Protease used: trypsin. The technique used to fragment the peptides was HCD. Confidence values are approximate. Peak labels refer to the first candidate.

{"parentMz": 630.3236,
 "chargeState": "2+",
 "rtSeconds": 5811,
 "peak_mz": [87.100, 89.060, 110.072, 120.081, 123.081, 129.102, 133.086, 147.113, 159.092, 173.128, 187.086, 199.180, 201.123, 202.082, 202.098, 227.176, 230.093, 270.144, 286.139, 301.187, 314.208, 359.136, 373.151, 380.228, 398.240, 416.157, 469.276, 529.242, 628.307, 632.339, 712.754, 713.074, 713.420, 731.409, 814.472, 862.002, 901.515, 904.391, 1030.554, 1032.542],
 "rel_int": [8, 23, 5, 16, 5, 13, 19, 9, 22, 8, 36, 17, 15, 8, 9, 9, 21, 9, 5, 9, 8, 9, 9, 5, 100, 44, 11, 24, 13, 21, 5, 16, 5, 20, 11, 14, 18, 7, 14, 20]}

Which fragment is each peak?
129.10: y1-18, 147.11: y1, 159.09: Imm-W, 202.10: a1, 230.09: b1, 301.19: y3, 359.14: b2, 380.23: y4-18, 398.24: y4, 416.16: b3, 469.28: y5, 529.24: b4, 628.31: b5, 632.34: y6, 731.41: y7, 901.52: y9, 1030.55: y10

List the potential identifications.
(carb)-WEGLVYAPPGK
Certainty: very strong